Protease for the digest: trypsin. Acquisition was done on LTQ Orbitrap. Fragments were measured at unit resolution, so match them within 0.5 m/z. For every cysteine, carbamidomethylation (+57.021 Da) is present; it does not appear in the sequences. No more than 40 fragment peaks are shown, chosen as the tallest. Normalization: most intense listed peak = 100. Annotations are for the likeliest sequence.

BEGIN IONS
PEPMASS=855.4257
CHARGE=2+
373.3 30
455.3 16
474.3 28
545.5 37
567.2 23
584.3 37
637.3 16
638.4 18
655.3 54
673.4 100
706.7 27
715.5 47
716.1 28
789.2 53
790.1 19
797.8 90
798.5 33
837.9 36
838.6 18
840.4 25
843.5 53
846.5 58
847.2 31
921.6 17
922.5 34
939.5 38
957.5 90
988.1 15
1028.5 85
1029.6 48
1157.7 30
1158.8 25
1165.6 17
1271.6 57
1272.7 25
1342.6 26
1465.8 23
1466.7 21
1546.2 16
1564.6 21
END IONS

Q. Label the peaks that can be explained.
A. 373.3 -> y3 +LLK; 474.3 -> y4 +T; 545.5 -> y5 +A; 673.4 -> y6 +Q; 843.5 -> y8 +AV; 957.5 -> y9 +N; 1028.5 -> y10 +A; 1157.7 -> y11 +E; 1271.6 -> y12 +N; 1342.6 -> y13 +A; 715.5 -> y14²⁺ +S; 1165.6 -> b11; 455.3 -> b5-H3PO4; 584.3 -> b6-H3PO4; 655.3 -> b7-H3PO4; 840.4 -> b9-H3PO4; 939.5 -> b10-H3PO4; 1465.8 -> b15-H3PO4; 846.5 -> prec-H2O²⁺; 1029.6 -> y10 M+1; 1158.8 -> y11 M+1; 1272.7 -> y12 M+1; 1466.7 -> b15-H3PO4 M+1

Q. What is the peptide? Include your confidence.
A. S(ph)LSANEANAVQATLLK (0.90); SLS(ph)ANEANAVQATLLK (0.05)

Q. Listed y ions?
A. y3, y4, y5, y6, y8, y9, y10, y11, y12, y13 and y14.

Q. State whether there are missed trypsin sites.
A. No missed cleavages.

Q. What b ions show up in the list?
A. b11.